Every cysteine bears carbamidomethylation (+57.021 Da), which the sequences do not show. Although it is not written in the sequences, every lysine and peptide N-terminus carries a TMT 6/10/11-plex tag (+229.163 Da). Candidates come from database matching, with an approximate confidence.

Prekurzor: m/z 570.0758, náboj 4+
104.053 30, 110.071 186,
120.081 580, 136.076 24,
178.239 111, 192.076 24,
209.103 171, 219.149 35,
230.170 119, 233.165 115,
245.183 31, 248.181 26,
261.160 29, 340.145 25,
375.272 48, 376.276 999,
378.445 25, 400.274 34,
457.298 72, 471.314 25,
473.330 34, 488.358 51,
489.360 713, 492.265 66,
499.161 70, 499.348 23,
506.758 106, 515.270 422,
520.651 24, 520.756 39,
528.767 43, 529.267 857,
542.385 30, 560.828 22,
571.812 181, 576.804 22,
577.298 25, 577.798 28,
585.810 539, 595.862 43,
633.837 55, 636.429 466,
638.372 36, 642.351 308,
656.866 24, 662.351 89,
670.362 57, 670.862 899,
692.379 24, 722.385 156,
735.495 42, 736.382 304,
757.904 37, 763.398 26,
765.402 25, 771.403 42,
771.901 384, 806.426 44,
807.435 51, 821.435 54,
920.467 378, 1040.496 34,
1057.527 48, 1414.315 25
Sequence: FDLSNNHLLGMAVFLK
Conf.: almost certain
Elemental formula: C100[13C]8H171N23[15N]2O26S
Theoretical neutral mass: 2276.2757 Da
Precursor mass error: -0.7 ppm
Share of listed intensity explained: 78%
Bond coverage: 13 of 15
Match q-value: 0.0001
Protein: Fatty acid synthase (FASN, A0ABI7YDG3)
Residues: 1927-1942
Protein's organism: Felis catus
Labelled peaks: 376.276 = y1 | 489.360 = y2 | 245.183 = y2++ | 636.429 = y3 | 735.495 = y4 | 492.265 = b2 | 692.379 = b4 | 806.426 = b5 | 920.467 = b6 | 1057.527 = b7 | 529.267 = b7++ | 585.810 = b8++ | 642.351 = b9++ | 670.862 = b10++ | 736.382 = b11++ | 771.901 = b12++ | 821.435 = b13++ | 1040.496 = b7-NH3 | 520.756 = b7-NH3++ | 576.804 = b8-H2O++ | 577.298 = b8-NH3++ | 633.837 = b9-NH3++ | 662.351 = b10-NH3++ | 233.165 = int FL-CO | 261.160 = int FL | 104.053 = imm M | 110.071 = imm H | 120.081 = imm F | 230.170 = tag ion | 577.798 = b8-NH3++ isotope

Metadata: The sample was prepared from Felis catus. Recorded for this sample: material: kidney medulla. Protease for the digest: trypsin. Data acquired on Orbitrap Fusion Lumos.